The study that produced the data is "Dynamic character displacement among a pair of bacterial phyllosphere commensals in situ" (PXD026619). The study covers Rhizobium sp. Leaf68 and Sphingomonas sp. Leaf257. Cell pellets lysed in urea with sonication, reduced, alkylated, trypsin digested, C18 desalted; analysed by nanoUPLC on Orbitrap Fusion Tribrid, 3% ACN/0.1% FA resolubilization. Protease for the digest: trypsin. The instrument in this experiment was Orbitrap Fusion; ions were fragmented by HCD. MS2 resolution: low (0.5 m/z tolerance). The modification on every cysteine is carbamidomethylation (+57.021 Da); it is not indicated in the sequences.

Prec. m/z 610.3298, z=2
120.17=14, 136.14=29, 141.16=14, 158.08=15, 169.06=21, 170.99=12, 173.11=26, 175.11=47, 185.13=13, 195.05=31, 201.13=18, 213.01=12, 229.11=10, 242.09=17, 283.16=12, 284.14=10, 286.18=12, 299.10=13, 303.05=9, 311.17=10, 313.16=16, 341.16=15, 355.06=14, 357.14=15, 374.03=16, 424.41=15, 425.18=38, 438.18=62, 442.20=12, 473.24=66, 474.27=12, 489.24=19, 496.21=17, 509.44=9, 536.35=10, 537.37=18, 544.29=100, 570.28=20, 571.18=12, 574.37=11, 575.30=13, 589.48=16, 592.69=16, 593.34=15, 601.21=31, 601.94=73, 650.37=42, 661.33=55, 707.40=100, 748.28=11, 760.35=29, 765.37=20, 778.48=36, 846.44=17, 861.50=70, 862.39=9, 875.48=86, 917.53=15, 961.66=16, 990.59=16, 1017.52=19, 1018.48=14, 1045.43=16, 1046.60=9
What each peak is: immonium Y at 136.14, y1-17 at 158.08, b2 at 170.99, y1 at 175.11, y2-17 at 229.11, b3 at 242.09, y3-17 at 286.18, b4 at 299.10, y3 at 303.05, y4-17 at 357.14, b5-17 at 438.18, y5 at 537.37, b6 at 570.28, precursor-18^2+ at 601.21, y6 at 650.37, y7 at 765.37, b8 at 846.44, b9 at 917.53, a11 at 1017.52, b11 at 1045.43, b11 M+1 at 1046.60
Best candidate: LGAGRDLYAGAR
Assignment confidence: 0.99
Elemental formula: C52H86N18O16; Cleavages seen: 9 of 11